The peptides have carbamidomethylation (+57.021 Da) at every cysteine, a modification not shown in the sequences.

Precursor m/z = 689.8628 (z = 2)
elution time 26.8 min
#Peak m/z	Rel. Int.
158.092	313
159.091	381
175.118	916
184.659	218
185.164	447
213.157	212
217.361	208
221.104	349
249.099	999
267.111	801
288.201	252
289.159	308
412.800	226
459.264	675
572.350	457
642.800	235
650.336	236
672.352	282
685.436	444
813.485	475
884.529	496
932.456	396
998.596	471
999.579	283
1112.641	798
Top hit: EHNNAQLIGIGGR, probability 0.99
Modifications: none
Molecular formula: C57H95N21O19
Calculated monoisotopic mass: 1377.7113 Da
Bond coverage: 8 of 12
From protein: Ribose-5-phosphate isomerase B (rpiB, P9WKD7)
Protein positions: 101-113
Taxon: Mycobacterium tuberculosis
Observed mass: 1377.711 Da
Annotated peaks: 249.099: b(2)-H2O; 175.118: y(1); 267.111: b(2); 459.264: y(5); 884.529: y(9); 813.485: y(8); 572.350: y(6); 685.436: y(7); 158.092: y(1)-NH3; 289.159: y(3)

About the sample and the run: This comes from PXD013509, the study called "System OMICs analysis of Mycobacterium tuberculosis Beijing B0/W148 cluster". Sample origin: Mycobacterium tuberculosis. The sample: material: cells; medium: Middlebrook 7H9 with OADC; extract: whole-cell lysate, in-gel trypsin digest. The protease used was trypsin. For these measurements the instrument was Q Exactive.